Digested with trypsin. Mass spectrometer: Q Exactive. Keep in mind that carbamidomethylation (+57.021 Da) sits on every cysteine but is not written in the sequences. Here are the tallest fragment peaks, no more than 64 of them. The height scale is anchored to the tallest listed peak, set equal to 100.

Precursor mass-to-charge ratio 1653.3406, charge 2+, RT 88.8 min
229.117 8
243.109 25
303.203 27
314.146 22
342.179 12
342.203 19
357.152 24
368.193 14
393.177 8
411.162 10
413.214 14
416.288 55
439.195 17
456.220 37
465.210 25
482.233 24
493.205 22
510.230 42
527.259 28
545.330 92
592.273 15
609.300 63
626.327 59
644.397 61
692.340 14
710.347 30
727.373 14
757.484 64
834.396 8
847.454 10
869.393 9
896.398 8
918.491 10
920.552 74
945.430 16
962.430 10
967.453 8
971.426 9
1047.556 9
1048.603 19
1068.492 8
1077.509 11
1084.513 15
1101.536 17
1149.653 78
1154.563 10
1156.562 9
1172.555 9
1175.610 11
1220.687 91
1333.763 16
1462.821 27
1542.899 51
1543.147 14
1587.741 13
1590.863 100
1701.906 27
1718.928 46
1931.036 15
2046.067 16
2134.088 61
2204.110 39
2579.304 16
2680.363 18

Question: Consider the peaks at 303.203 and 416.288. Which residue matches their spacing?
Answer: The spacing of 113.085 matches leucine or isoleucine (L/I), whose residue mass is 113.084.

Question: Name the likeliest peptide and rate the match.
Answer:
  AVNGANVTCTIASDNVQGAELATQYLVELVGK (99%)

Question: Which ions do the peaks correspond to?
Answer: 303.203 -> y_3 | 416.288 -> y_4 | 545.330 -> y_5 | 644.397 -> y_6 | 757.484 -> y_7 | 920.552 -> y_8 | 1048.603 -> y_9 | 1149.653 -> y_10 | 1220.687 -> y_11 | 1333.763 -> y_12 | 1462.821 -> y_13 | 1590.863 -> y_15 | 1718.928 -> y_16 | 2134.088 -> y_20 | 2579.304 -> y_24 | 2680.363 -> y_25 | 342.179 -> b_4 | 413.214 -> b_5 | 527.259 -> b_6 | 626.327 -> b_7 | 727.373 -> b_8 | 1101.536 -> b_11 | 1587.741 -> b_16 | 1701.906 -> y_16-NH3 | 510.230 -> b_6-NH3 | 609.300 -> b_7-NH3 | 710.347 -> b_8-NH3 | 869.393 -> b_9-H2O | 971.426 -> b_10-NH3 | 1084.513 -> b_11-NH3 | 1154.563 -> b_12-H2O | 229.117 -> int VE | 243.109 -> int NGA | 342.203 -> int LVE | 357.152 -> int NGAN | 393.177 -> int TQY

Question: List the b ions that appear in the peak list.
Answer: b4, b5, b6, b7, b8, b11 and b16.

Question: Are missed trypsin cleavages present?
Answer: It has none.

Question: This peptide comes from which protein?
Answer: D-ribose ABC transporter substrate-binding protein (FUT82_10675, A0AAE6M819, Treponema phagedenis), residues 119 to 150 (shared; other genes: 1).

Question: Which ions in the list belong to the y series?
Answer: y3, y4, y5, y6, y7, y8, y9, y10, y11, y12, y13, y15, y16, y20, y24 and y25.